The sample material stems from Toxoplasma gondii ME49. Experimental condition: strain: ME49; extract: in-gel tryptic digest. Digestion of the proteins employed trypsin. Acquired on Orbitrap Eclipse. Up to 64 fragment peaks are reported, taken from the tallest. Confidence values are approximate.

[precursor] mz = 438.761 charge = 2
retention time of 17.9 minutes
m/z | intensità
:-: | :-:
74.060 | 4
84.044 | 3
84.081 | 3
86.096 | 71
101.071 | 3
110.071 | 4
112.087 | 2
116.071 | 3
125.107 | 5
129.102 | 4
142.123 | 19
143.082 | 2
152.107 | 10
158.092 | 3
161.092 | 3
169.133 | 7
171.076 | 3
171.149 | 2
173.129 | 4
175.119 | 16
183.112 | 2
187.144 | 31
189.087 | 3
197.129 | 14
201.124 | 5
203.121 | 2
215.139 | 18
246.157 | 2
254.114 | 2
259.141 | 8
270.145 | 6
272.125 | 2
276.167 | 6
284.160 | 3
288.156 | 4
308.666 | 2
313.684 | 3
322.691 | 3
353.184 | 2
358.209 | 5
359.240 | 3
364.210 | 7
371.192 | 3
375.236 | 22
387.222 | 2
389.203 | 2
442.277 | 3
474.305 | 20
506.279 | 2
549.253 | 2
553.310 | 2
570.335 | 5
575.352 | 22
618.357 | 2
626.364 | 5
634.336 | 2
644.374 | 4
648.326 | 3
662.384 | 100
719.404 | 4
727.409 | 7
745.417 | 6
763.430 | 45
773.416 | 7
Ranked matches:
1) LTSTVVTR (very strong)
Modifications: none; Calculated mass: 875.5076 Da; From protein: Carrier superfamily protein (TGME49_208560, S8FC35); Residues: 285-292; Taxon: Toxoplasma gondii; Observed mass: 875.507 Da; Stretches of unproven order: none
Explained peaks: 662.384 (y6), 86.096 (imm. L/I), 763.430 (y7), 187.144 (a2), 575.352 (y5), 375.236 (y3), 474.305 (y4), 215.139 (b2), 175.119 (y1), 197.129 (b2-H2O), 259.141 (y2-NH3), 276.167 (y2), 745.417 (y7-H2O), 270.145 (int STV-H2O), 358.209 (y3-NH3), 201.124 (int TV), 288.156 (int STV), 644.374 (y6-H2O), 74.060 (imm. T), 173.129 (int TV-CO), 189.087 (int TS), 171.076 (int TS-H2O), 158.092 (y1-NH3), 284.160 (b3-H2O), 161.092 (int TS-CO), 322.691 (y6-H2O^2+), 183.112 (int TV-H2O), 387.222 (int STVV), 112.087 (imm. R-NH3), 389.203 (int TSTV)